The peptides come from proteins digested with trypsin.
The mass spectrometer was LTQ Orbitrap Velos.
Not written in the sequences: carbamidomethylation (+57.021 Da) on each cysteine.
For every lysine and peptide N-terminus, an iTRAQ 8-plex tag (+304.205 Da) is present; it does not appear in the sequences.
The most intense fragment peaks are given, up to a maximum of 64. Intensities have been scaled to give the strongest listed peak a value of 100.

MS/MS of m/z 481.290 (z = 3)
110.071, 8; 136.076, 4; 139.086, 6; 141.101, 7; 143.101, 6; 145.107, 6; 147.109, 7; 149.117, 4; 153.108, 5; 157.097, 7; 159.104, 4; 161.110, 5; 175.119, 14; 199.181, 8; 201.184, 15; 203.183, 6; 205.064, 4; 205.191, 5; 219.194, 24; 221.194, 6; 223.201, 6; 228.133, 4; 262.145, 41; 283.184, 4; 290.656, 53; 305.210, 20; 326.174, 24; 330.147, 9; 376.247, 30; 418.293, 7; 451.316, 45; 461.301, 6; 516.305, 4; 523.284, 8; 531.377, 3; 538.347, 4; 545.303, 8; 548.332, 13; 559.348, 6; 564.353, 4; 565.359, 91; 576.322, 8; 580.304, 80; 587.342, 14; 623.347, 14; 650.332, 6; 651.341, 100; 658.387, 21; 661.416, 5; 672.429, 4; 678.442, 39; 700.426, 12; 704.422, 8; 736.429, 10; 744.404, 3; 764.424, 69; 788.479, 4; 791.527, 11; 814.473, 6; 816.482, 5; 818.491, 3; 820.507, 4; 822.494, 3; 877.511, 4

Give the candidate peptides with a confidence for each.
AM(+15.99)GALLNK
Match confidence: 99%

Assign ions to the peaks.
205.06 [int(M(+15.99)G)], 228.13 [int(LN)], 283.18 [y2^2+], 305.21 [cleaved tag], 376.25 [b1], 451.32 [y1], 516.31 [b3-64], 523.28 [b2], 548.33 [y2-17], 565.36 [y2], 580.30 [b3], 587.34 [b4-64], 623.35 [a4], 651.34 [b4], 661.42 [y3-17], 678.44 [y3], 700.43 [b5-64], 736.43 [a5], 764.42 [b5], 791.53 [y4], 877.51 [b6]

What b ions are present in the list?
b1, b2, b3, b4, b5 and b6.

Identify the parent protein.
Phospholipid/glycerol acyltransferase domain-containing protein (PHATRDRAFT_50031, B7GCP3), residues 296 to 303.